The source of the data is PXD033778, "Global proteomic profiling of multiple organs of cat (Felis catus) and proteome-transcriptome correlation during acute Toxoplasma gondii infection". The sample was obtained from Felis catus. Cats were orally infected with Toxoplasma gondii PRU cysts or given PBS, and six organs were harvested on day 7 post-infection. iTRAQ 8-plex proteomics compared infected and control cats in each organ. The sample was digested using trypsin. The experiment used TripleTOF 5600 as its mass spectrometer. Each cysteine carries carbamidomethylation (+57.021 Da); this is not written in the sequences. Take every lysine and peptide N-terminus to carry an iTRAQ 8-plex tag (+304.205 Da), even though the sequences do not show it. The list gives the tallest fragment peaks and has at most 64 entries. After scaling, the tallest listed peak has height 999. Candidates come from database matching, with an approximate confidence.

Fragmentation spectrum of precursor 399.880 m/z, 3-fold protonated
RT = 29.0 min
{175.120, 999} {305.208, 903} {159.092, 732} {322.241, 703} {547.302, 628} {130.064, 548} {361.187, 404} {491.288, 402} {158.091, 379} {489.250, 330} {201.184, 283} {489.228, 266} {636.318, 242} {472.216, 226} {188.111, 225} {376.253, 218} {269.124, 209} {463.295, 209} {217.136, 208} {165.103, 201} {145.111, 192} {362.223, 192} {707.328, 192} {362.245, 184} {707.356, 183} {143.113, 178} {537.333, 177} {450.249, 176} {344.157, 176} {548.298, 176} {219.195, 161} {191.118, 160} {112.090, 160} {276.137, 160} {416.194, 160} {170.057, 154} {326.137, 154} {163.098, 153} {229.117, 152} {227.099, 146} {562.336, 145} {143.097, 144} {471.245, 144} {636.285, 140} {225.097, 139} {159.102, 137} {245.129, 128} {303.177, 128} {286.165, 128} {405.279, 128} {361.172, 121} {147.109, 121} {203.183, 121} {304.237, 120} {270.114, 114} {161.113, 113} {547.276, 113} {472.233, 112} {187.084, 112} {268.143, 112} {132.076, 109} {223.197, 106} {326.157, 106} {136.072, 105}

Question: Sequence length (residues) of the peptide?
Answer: Peptide length = 7 residues.

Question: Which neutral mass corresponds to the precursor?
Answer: First m/z − 1.00728, then × 3: 1196.618 Da.

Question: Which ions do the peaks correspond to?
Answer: 175.12: y1; 361.19: y3; 489.25: y4; 245.13: y4++; 636.32: y5; 707.36: y6; 491.29: b1; 562.34: b2; 158.09: y1-NH3; 344.16: y3-NH3; 471.25: y4-H2O; 472.22: y4-NH3; 463.30: a1; 159.09: immonium W

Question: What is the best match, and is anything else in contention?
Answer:
#1 WAFQGER	98%

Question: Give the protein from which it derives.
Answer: Mevalonate kinase (MVK, A0ABI8AH05), residues 183 to 189.

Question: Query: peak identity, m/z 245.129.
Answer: For m/z 245.129, the assignment is y4++: the last 4 residues (QGER), charge 2+.

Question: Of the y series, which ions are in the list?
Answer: y1, y3, y4, y5 and y6.

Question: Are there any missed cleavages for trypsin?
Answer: The peptide contains none.